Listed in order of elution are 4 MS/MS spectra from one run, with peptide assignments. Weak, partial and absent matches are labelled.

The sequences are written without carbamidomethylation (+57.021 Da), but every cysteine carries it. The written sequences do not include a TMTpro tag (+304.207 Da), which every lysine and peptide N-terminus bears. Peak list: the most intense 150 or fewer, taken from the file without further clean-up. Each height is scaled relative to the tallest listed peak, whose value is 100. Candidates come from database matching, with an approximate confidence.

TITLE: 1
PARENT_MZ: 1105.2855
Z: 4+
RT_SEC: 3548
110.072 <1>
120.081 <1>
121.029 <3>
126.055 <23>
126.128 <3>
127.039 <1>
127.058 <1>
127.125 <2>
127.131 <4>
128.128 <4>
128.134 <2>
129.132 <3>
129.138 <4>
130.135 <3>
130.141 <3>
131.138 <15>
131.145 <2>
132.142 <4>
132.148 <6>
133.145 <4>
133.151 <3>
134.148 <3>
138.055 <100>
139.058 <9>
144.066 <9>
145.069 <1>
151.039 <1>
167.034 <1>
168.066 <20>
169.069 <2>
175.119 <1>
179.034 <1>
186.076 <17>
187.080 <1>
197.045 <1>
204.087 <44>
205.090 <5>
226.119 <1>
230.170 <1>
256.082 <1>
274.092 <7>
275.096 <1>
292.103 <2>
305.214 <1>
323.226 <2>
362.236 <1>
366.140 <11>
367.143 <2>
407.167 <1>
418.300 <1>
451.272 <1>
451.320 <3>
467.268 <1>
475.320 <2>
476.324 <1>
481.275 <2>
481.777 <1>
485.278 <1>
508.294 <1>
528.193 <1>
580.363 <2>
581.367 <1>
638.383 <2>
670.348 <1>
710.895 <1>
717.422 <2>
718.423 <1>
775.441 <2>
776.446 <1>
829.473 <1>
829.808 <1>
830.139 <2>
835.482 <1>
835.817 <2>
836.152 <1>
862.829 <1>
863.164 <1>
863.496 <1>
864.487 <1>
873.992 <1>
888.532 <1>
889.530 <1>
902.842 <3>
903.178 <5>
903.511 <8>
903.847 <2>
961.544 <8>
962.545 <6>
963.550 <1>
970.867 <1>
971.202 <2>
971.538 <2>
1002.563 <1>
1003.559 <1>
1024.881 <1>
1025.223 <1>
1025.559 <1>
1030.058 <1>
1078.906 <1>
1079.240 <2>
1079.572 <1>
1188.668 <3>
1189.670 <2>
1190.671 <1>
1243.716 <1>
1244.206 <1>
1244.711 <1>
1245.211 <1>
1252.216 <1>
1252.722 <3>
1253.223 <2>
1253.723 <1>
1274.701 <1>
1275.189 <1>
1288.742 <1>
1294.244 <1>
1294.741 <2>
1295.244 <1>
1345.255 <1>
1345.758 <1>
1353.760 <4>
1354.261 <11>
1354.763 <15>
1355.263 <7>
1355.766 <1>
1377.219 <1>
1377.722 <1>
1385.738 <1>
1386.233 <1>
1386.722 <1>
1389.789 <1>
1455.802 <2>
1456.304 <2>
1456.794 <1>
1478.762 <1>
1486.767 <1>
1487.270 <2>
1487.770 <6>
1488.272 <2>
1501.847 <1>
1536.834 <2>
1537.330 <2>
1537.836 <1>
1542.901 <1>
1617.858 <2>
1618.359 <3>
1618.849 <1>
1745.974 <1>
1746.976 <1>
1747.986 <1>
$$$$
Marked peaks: none
Candidate peptides: not identified

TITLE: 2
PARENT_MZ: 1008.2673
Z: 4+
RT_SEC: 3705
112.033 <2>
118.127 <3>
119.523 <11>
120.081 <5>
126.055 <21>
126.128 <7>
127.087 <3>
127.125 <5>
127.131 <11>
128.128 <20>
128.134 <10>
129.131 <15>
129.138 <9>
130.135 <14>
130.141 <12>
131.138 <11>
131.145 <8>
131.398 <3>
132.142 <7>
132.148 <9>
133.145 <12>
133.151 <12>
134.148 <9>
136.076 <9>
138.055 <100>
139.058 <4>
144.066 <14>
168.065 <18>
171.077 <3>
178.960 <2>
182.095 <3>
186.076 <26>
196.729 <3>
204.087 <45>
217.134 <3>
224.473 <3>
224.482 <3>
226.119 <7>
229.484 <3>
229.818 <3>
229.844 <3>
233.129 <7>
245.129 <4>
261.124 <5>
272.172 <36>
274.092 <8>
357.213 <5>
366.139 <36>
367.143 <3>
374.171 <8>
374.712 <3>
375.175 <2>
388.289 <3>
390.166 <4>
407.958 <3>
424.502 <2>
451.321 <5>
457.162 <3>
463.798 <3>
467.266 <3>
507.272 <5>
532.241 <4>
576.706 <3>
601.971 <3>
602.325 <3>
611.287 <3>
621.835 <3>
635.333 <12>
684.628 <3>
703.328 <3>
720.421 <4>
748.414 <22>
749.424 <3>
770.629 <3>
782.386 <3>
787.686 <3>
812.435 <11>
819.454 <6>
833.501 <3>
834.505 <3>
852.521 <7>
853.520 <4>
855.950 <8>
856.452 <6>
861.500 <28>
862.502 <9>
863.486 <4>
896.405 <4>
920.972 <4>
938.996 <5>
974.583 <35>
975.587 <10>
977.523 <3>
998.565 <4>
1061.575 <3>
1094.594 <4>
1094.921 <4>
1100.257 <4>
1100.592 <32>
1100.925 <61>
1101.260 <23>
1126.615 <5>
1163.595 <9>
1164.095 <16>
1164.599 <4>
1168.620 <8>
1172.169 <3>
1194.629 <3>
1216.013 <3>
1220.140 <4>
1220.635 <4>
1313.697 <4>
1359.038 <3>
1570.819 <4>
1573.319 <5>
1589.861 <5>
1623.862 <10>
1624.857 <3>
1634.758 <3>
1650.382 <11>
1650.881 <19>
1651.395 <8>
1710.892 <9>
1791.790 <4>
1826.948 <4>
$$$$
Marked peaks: 451.321 -> y1 +K; 852.521 -> y5; 621.835 -> y9^2; 1313.697 -> y10 +A; 1623.862 -> y13 +PNV; 812.435 -> y13^2; 1710.892 -> y14 +S; 855.950 -> y14^2; 1163.595 -> y19^2; 1220.140 -> y20^2 +L; 507.272 -> b2 +SD; 635.333 -> b3 +Q; 748.414 -> b4 +L; 861.500 -> b5 +I; 974.583 -> b6 +L; 1589.861 -> b11; 720.421 -> a4; 833.501 -> a5; 138.055 -> ox HexNAc fragment; 144.066 -> ox HexNAc fragment; 168.065 -> ox HexNAc-2H2O; 186.076 -> ox HexNAc-H2O; 204.087 -> ox HexNAc; 366.139 -> ox HexHexNAc; 1100.592 -> Y0^3; 1650.382 -> Y0^2; 217.134 -> int PF-28; 245.129 -> int PF; 374.171 -> int PFE; 703.328 -> int PFELES; 120.081 -> imm. F; 126.128 -> tag reporter; 127.125 -> tag reporter; 127.131 -> tag reporter; 128.128 -> tag reporter; 128.134 -> tag reporter; 129.131 -> tag reporter; 129.138 -> tag reporter; 130.135 -> tag reporter; 130.141 -> tag reporter; 131.138 -> tag reporter; 131.145 -> tag reporter; 132.142 -> tag reporter; 132.148 -> tag reporter; 133.145 -> tag reporter; 133.151 -> tag reporter; 134.148 -> tag reporter; 139.058 -> ox HexNAc fragment+i; 367.143 -> ox HexHexNAc+i; 375.175 -> int PFE+i; 749.424 -> b4+i; 834.505 -> a5+i; 853.520 -> y5+i; 856.452 -> y14^2+i; 862.502 -> b5+i; 975.587 -> b6+i; 1100.925 -> Y0^3+i; 1101.260 -> Y0^3+2i; 1164.095 -> y19^2+i; 1164.599 -> y19^2+2i; 1220.635 -> y20^2+i; 1624.857 -> y13+i; 1650.881 -> Y0^2+i; 1651.395 -> Y0^2+2i
Candidate peptides: {"SDQLILPFELESPNVATSSDSGTRK plus O-linked sugar of composition HexNAc2Hex2 (+730.264 Da), site not determined": 0.90}

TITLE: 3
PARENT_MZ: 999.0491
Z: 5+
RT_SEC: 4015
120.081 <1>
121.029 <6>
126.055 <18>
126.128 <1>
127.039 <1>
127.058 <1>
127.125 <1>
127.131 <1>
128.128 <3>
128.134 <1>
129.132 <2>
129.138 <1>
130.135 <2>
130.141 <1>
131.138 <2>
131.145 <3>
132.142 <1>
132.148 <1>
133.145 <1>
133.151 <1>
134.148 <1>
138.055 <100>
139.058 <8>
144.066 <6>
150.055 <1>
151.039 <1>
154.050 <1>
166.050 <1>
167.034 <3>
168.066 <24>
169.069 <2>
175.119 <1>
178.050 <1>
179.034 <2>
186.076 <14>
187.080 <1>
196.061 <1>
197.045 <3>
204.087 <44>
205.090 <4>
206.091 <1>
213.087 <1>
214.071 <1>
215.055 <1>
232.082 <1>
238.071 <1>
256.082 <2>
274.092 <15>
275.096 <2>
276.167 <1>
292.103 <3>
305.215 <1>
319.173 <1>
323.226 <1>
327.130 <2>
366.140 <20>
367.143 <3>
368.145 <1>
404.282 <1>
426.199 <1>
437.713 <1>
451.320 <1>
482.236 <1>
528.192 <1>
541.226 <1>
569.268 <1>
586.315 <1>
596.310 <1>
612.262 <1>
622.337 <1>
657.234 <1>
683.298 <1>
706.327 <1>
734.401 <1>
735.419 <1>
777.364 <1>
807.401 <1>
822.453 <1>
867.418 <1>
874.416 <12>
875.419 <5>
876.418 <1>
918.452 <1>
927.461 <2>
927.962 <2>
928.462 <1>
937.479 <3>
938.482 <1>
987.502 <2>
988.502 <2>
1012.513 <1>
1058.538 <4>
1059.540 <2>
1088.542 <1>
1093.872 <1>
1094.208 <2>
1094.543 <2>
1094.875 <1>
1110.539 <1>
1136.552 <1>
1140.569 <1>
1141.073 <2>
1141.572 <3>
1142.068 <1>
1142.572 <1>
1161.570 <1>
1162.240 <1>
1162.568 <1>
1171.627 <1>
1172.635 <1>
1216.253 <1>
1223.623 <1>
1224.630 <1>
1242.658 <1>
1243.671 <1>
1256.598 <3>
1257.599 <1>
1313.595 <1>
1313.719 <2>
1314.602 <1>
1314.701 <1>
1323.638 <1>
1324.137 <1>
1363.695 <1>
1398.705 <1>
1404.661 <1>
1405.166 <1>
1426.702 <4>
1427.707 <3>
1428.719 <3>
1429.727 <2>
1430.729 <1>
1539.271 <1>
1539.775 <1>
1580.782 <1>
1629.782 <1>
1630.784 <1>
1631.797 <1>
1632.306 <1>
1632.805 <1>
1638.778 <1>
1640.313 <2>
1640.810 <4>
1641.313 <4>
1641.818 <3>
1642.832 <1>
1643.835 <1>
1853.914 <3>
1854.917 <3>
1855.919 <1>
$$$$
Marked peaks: none
Candidate peptides: unknown

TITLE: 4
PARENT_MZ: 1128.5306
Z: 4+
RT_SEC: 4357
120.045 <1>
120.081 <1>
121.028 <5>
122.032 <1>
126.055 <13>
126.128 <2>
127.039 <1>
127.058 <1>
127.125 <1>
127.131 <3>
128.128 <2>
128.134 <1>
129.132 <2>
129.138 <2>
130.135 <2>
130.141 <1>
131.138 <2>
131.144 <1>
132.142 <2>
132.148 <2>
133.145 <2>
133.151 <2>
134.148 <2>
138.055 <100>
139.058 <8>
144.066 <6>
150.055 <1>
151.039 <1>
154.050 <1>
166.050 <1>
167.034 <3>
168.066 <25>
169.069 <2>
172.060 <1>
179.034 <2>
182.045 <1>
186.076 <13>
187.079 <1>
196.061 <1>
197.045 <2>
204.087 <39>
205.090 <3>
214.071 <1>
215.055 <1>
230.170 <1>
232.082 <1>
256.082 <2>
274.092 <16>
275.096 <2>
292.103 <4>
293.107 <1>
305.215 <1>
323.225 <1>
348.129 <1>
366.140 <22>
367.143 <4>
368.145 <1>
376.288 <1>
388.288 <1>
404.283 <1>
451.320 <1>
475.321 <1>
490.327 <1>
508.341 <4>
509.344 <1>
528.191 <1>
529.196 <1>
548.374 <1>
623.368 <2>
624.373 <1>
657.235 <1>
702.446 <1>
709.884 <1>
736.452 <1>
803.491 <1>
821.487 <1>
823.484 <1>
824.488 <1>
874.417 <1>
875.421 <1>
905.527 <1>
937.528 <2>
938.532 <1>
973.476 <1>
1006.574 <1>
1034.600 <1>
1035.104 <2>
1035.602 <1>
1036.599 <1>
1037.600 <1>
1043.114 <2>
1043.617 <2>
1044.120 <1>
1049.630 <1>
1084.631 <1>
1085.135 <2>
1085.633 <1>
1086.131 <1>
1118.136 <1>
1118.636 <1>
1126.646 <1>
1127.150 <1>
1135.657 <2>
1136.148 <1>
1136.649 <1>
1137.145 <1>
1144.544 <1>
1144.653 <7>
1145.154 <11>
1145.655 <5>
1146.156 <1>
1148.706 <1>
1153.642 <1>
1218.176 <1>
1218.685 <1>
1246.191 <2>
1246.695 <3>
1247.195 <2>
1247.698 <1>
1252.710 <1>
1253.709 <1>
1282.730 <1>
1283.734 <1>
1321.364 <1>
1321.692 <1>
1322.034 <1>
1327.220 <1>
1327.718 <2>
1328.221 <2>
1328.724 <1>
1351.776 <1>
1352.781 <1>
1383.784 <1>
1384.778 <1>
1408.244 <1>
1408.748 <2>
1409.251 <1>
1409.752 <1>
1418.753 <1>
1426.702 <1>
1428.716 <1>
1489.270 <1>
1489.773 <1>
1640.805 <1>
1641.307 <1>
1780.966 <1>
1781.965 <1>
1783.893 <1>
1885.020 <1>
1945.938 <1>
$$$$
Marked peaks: 508.341 -> y2 +GK; 623.368 -> y3 +D; 937.528 -> y6 +NSL; 1036.599 -> y7 +V; 1135.657 -> y8 +V; 404.283 -> b1 +V; 490.327 -> y2-18; 138.055 -> ox HexNAc fragment; 144.066 -> ox HexNAc fragment; 168.066 -> ox HexNAc-2H2O; 186.076 -> ox HexNAc-H2O; 204.087 -> ox HexNAc; 366.140 -> ox HexHexNAc; 1043.114 -> Y0^2; 1144.653 -> Y1^2; 1246.191 -> Y2^2; 1327.220 -> Y3^2; 305.215 -> whole tag; 126.128 -> tag reporter; 127.125 -> tag reporter; 127.131 -> tag reporter; 128.128 -> tag reporter; 128.134 -> tag reporter; 129.132 -> tag reporter; 129.138 -> tag reporter; 130.135 -> tag reporter; 130.141 -> tag reporter; 131.138 -> tag reporter; 131.144 -> tag reporter; 132.142 -> tag reporter; 132.148 -> tag reporter; 133.145 -> tag reporter; 133.151 -> tag reporter; 134.148 -> tag reporter; 139.058 -> ox HexNAc fragment+i; 169.069 -> ox HexNAc-2H2O+i; 187.079 -> ox HexNAc-H2O+i; 205.090 -> ox HexNAc+i; 367.143 -> ox HexHexNAc+i; 368.145 -> ox HexHexNAc+2i; 509.344 -> y2+i; 624.373 -> y3+i; 938.532 -> y6+i; 1037.600 -> y7+i; 1043.617 -> Y0^2+i; 1044.120 -> Y0^2+2i; 1145.154 -> Y1^2+i; 1145.655 -> Y1^2+2i; 1146.156 -> Y1^2+3i; 1246.695 -> Y2^2+i; 1247.195 -> Y2^2+2i; 1247.698 -> Y2^2+3i; 1327.718 -> Y3^2+i; 1328.221 -> Y3^2+2i; 1328.724 -> Y3^2+3i
Candidate peptides: {"VANLTFVVNSLDGK carrying about 2426 Da of N-glycan of unsettled composition": 0.90}

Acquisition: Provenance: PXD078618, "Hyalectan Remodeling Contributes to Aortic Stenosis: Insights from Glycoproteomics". This sample is of Homo sapiens origin. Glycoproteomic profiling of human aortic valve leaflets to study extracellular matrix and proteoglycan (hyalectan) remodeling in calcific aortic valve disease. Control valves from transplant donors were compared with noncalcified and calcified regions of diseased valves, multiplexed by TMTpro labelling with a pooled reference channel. Sample details: material: aortic valve leaflet; extract: guanidine HCl extract, glycopeptide enriched (HILIC-Z); multiplexed groups: control valve, noncalcified and calcified regions of diseased valve, pooled reference. Proteins were subjected to digestion with trypsin. Instrument used: Orbitrap Ascend. Fragmentation used: HCD.